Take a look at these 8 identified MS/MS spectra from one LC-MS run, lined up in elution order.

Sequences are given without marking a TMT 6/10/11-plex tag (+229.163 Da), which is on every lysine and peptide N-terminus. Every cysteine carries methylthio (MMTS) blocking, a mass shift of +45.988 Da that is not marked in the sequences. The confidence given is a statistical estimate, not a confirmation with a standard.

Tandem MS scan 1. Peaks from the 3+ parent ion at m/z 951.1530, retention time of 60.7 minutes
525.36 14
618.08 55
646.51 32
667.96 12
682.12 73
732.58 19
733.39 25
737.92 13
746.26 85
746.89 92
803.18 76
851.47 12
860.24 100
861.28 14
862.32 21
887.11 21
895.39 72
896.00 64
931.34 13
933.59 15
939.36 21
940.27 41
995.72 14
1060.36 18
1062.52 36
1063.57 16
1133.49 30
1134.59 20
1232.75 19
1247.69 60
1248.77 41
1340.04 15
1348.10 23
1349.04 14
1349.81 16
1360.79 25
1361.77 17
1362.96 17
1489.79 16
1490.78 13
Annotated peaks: y6 = 733.39, y7 = 862.32, y9 = 1062.52, y10 = 1133.49, y11 = 1247.69, y12 = 1360.79, y13 = 1489.79, b5++ = 525.36, b7++ = 618.08, b8++ = 646.51, b9++ = 682.12, b10++ = 746.26, b11++ = 803.18, b12++ = 860.24, b13++ = 895.39, b15++ = 995.72, b16++ = 1060.36, y8-H2O = 931.34, y9 13C = 1063.57, y10 13C = 1134.59, y11 13C = 1248.77, y12 13C = 1361.77, y13 13C = 1490.78
Ranking:
1. KGCQQGQGAEINAISENTETLR (confidence 90%)
Mass error: +0.1 ppm
Matched intensity: 67%
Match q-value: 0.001

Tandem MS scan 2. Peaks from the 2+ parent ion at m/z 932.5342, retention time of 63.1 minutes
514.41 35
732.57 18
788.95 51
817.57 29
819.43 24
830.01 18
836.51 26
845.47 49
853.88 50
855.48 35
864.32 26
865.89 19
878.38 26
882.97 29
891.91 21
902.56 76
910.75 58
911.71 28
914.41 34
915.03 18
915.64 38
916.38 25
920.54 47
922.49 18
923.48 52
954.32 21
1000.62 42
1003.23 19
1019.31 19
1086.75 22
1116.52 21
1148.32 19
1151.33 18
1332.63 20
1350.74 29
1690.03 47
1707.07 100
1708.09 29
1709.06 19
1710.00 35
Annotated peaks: y4 = 514.41, y6 = 1000.62, b6 = 864.32, b8 = 1350.74, b9++ = 732.57, b10++ = 788.95, b11 = 1690.03, b11++ = 845.47, b8-H2O = 1332.63, b11-H2O++ or a6 = 836.51, precursor-H2O++ = 923.48
Ranking:
1. GMTSEEKEILIR (confidence 90%)
Mass error: -0.2 ppm
Matched intensity: 30%
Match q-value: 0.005

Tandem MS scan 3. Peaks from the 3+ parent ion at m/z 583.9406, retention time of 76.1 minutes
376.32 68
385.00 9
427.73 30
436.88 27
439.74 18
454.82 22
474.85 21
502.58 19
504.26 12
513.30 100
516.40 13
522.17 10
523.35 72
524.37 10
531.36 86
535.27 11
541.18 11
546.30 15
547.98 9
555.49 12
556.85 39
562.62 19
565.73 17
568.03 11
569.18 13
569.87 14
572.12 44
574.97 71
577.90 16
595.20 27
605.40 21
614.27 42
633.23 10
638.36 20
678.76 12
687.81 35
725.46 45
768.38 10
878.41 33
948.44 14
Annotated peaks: y1 = 376.32, y2 = 523.35, y3 = 638.36, y4 = 725.46, y5++ = 436.88, b3 = 595.20, b5 = 878.41, b5++ = 439.74, b6++ = 513.30, b7++ = 556.85, b8++ = 614.27, b9++ = 687.81, b6-H2O++ = 504.26, b7-H2O++ = 547.98, b8-H2O++ = 605.40, b9-H2O++ = 678.76, y2 13C = 524.37
Ranking:
1. ECSPWM(+15.99)SDFK (confidence 99%)
Mass error: +1.2 ppm
Matched intensity: 54%
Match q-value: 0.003

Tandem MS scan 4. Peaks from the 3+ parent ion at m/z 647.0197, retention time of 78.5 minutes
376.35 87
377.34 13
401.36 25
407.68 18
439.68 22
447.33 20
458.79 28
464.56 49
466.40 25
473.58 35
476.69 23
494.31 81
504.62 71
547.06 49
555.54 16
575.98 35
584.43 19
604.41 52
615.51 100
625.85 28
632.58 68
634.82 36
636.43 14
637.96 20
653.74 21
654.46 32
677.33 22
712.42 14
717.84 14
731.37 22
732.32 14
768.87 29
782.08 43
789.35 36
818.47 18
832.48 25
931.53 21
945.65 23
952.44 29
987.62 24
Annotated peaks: y7 = 789.35, y8 = 952.44, y8++ = 476.69, b3 = 555.54, b4 = 654.46, b7 = 987.62, b7++ = 494.31, b8++ = 575.98, b9++ = 604.41, b11++ = 712.42, b12++ = 768.87, b13++ = 818.47, b4-H2O = 636.43
Ranking:
1. IIVVM(+15.99)DAYGSELVER (confidence 90%)
Mass error: +1.9 ppm
Matched intensity: 30%
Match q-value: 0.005

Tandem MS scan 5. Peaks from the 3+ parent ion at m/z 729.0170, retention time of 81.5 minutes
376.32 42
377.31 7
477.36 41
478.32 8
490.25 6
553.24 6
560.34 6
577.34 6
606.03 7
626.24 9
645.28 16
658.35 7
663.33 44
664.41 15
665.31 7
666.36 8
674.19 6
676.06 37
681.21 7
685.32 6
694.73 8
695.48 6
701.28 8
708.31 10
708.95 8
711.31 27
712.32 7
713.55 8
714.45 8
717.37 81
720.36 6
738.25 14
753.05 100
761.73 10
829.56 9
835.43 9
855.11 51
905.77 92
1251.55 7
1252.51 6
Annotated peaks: y1 = 376.32, y2 = 477.36, y3 = 663.33, y5 = 835.43, b4 = 666.36, b5 = 829.56, b9 = 1251.55, b9++ = 626.24, b10++ = 676.06, b12++ = 761.73, b13++ = 855.11, b14++ = 905.77, y3-H2O = 645.28, b12-H2O++ = 753.05, b11-H2O++ or y4-NH3 = 717.37, y1 13C = 377.31, y2 13C = 478.32, y3 13C = 664.41, b9 13C = 1252.51
Ranking:
1. SDAYYCTGDVTAWTK (confidence 99%)
Mass error: +0.8 ppm
Matched intensity: 77%
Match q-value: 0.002

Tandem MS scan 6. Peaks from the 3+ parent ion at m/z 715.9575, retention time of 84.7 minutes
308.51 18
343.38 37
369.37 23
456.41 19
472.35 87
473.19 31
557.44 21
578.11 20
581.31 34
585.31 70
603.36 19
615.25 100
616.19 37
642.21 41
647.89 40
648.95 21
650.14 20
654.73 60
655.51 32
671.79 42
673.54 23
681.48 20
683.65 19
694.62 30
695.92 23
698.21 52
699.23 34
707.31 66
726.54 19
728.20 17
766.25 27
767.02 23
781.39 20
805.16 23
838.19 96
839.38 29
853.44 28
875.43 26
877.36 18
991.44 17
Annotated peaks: y3 = 369.37, y5 = 615.25, y6 = 728.20, y7 = 877.36, y8 = 991.44, y11++ = 654.73, b5 = 838.19, b11++ = 766.25, y15-H2O++ = 875.43, y9++ or b8++ = 578.11, y5 13C = 616.19, b5 13C = 839.38
Ranking:
1. CENTDPGYNCLPCPPR (confidence 90%)
Mass error: +1.1 ppm
Matched intensity: 34%
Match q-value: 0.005

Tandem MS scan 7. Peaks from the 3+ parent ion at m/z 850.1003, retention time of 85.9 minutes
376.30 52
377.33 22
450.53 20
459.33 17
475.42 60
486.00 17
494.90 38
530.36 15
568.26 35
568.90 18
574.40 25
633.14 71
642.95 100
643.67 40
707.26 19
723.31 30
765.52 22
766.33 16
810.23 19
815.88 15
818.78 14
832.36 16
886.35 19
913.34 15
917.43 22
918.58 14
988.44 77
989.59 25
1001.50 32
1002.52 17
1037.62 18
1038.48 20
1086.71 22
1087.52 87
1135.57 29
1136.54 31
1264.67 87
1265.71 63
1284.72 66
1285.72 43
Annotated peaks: y1 = 376.30, y2 = 475.42, y3 = 574.40, y4 = 723.31, y5 = 886.35, y6 = 1001.50, y9 = 1284.72, y9++ = 642.95, y10++ = 707.26, b3 = 530.36, b8 = 917.43, b8++ = 459.33, b9++ = 494.90, b10 = 1135.57, b10++ = 568.26, b11 = 1264.67, b11++ = 633.14, b15++ = 832.36, b16++ = 913.34, b18++ = 1037.62, b14-H2O++ = 765.52, b8 13C = 918.58, y6 13C = 1002.52, b11 13C = 1265.71, y9 13C = 1285.72
Ranking:
1. NSVTGGTAAFEPSVDYCVVK (confidence 99%)
Mass error: +1.4 ppm
Matched intensity: 68%
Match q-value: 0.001

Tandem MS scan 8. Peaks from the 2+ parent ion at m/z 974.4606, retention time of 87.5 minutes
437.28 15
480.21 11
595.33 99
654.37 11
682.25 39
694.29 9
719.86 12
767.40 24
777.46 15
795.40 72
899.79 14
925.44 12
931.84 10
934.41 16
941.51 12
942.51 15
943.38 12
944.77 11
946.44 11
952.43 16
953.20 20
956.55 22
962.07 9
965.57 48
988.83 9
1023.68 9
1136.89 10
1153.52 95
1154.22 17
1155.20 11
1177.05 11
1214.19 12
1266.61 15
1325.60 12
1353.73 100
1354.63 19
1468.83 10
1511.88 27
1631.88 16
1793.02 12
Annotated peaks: y3 = 437.28, y6 = 694.29, y8 = 942.51, y10 = 1153.52, y11 = 1266.61, y12 = 1353.73, y13 = 1468.83, y14 = 1631.88, b2 = 480.21, b3 = 595.33, b4 = 682.25, b10 = 1325.60, b12 = 1511.88, y8-NH3 = 925.44, b5-H2O = 777.46, a4 = 654.37, a5 = 767.40, y7 or b5 = 795.40, precursor-H2O++ = 965.57, y12 13C = 1354.63
Ranking:
1. SYDSLPNFTAADCLR (confidence 99%)
Mass error: -0.1 ppm
Matched intensity: 72%
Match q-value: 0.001

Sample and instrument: The sample analysed here came from Homo sapiens. Digestion protease: trypsin. The mass spectrometer used was Orbitrap Fusion Lumos, with CID as the fragmentation method. Fragment masses are of low resolution, good to about 0.5 m/z.